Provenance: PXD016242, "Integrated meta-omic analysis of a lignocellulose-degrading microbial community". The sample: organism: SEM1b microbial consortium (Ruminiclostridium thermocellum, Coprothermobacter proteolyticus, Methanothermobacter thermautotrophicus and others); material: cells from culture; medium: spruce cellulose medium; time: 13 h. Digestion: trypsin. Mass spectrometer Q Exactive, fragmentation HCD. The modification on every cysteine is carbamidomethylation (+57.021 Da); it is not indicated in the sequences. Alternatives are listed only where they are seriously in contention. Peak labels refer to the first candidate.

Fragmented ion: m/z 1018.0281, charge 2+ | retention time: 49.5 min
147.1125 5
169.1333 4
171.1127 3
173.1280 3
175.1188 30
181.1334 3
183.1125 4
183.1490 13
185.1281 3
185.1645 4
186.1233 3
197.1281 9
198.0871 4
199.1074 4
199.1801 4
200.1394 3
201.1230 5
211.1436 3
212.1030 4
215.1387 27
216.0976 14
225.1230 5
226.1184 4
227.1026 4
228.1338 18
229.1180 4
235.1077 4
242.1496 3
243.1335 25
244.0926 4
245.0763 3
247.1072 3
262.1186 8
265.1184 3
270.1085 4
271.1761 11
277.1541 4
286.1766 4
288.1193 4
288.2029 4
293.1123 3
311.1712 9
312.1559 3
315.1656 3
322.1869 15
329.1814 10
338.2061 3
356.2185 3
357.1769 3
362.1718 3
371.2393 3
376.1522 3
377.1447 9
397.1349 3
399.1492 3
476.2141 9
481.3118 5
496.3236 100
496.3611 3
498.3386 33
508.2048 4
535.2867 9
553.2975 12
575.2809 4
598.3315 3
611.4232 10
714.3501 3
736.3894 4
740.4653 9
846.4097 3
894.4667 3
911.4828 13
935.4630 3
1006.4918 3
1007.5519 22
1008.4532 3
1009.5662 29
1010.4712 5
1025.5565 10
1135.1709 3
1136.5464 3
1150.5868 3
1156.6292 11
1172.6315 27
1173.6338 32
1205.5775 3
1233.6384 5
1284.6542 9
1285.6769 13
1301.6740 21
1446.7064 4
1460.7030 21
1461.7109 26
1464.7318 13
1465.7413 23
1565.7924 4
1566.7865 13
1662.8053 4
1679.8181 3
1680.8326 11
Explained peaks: 175.1188 is y1, 215.1387 is a2, 225.1230 is b2-H2O, 243.1335 is b2, 271.1761 is y2-NH3, 288.2029 is y2, 311.1712 is internal LNT-H2O, 329.1814 is internal LNT, 338.2061 is b3-H2O, 356.2185 is b3, 481.3118 is y4-NH3, 498.3386 is y4, 508.2048 is internal NTYE, 553.2975 is b5-H2O, 611.4232 is y5, 740.4653 is y6, 1007.5519 is y9-H2O, 1010.4712 is b8, 1025.5565 is y9, 1172.6315 is y10, 1173.6338 is y10 13C, 1284.6542 is y11-NH3, 1301.6740 is y11, 1464.7318 is y12, 1465.7413 is y12 13C, 1565.7924 is y13, 1662.8053 is y14-NH3, 1679.8181 is y14
Leading candidate: ELLNTYEFP(ox)GDEIPIIR
Certainty: 0.70
Competing matches: something else - 0.30
Neutral mass: 2034.042 Da